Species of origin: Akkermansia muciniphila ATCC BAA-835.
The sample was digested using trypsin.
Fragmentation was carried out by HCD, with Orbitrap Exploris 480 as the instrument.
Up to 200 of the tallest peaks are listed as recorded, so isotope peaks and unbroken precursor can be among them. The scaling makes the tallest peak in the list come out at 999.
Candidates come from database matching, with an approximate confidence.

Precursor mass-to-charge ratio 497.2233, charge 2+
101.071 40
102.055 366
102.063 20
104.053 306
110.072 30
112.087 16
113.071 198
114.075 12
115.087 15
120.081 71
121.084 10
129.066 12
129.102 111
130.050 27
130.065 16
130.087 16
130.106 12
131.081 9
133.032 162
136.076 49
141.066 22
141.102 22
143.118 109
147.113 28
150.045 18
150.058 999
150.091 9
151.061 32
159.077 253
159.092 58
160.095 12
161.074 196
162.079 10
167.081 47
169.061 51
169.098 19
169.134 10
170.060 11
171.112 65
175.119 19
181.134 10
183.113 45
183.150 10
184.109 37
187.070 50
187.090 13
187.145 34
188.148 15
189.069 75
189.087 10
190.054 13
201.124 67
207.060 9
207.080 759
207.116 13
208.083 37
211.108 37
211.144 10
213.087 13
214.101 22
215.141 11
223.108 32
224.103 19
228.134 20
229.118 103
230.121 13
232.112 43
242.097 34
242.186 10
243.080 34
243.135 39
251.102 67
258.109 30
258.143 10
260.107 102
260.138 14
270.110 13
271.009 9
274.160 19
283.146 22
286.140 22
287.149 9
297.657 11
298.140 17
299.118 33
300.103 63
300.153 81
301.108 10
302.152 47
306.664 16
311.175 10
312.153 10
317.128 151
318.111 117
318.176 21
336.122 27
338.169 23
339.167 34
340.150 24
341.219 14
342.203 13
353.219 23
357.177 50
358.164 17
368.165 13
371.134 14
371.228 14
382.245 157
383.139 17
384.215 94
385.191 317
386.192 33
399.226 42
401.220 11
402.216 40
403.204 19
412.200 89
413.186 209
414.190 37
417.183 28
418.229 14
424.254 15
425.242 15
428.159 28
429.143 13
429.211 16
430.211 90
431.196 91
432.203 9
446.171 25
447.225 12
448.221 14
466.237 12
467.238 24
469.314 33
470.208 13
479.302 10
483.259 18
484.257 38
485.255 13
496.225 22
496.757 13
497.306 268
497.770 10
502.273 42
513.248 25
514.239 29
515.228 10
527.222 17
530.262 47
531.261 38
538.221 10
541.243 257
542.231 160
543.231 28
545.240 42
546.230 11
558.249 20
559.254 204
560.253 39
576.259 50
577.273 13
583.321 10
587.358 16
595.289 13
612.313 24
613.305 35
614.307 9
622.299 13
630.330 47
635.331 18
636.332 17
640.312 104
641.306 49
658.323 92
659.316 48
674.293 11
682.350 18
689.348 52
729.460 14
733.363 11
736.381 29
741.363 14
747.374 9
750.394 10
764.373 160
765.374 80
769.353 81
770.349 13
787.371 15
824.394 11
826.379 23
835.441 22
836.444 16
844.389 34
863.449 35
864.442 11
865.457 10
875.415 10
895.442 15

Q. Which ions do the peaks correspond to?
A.
150.058: y1
207.080: y2
336.122: y3
260.107: b2
317.128: b3
430.211: b4
559.254: b5
658.323: b6
787.371: b7
844.389: b8
189.069: y2-H2O
318.111: y3-H2O
417.183: y4-H2O
242.097: b2-H2O
243.080: b2-NH3
299.118: b3-H2O
300.103: b3-NH3
412.200: b4-H2O
413.186: b4-NH3
541.243: b5-H2O
542.231: b5-NH3
640.312: b6-H2O
769.353: b7-H2O
826.379: b8-H2O
101.071: a1
232.112: a2
402.216: a4
531.261: a5
630.330: a6
143.118: int GI-CO
159.077: int EG-CO
169.061: int EG-H2O
171.112: int GI
187.070: int EG
201.124: int EV-CO
211.108: int EV-H2O
215.141: int IE-CO
229.118: int EV
243.135: int IE
286.140: int VEG
300.153: int GIE
302.152: int MGI
340.150: int EVE-H2O
342.203: int IEV
358.164: int EVE
399.226: int GIEV
431.196: int MGIE
102.055: immonium E
104.053: immonium M
151.061: y1 isotope
208.083: y2 isotope
230.121: int EV isotope
301.108: b3-NH3 isotope
414.190: b4-NH3 isotope
432.203: int MGIE isotope
543.231: b5-NH3 isotope
560.253: b5 isotope
770.349: b7-H2O isotope

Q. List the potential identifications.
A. QMGIEVEGM
Reliability: 0.99

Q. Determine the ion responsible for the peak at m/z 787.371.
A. That peak, m/z 787.371, is b7: the first 7 residues (QMGIEVE), charge 1+.

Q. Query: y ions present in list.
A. y1, y2 and y3.